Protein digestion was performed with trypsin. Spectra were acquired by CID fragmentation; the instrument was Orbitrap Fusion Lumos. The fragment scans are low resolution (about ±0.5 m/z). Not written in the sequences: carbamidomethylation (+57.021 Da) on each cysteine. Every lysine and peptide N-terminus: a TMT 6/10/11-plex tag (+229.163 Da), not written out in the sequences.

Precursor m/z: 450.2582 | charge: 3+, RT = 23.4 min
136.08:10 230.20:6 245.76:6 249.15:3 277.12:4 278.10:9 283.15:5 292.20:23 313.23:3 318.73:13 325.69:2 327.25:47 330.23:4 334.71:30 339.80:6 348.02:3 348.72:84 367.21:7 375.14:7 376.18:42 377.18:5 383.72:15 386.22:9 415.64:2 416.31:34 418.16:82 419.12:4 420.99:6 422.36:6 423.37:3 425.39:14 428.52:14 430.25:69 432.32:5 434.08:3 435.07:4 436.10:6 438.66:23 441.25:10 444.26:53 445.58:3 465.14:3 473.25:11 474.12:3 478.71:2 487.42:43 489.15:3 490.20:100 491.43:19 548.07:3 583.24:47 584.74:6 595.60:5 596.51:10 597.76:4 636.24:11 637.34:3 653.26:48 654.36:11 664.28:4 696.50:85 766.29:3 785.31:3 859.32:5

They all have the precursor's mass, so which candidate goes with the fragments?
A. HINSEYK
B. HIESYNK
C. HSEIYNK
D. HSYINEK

Candidate C. A count of matched b and y ions gives 6 for A, 13 for B, 15 for C and 5 for D.

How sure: secure
Ions assigned: 136.08 immonium Y, 292.20 b3^2+, 327.25 y3^2+, 348.72 b4^2+, 367.21 b1, 376.18 y1, 377.18 y1 M+1, 383.72 y4^2+, 430.25 b5^2+, 444.26 parent-H2O^3+, 473.25 y2-NH3, 474.12 y2-NH3 M+1, 487.42 b6^2+, 490.20 y2, 583.24 b3, 636.24 y3-NH3, 637.34 y3-NH3 M+1, 653.26 y3, 654.36 y3 M+1, 766.29 y4, 859.32 b5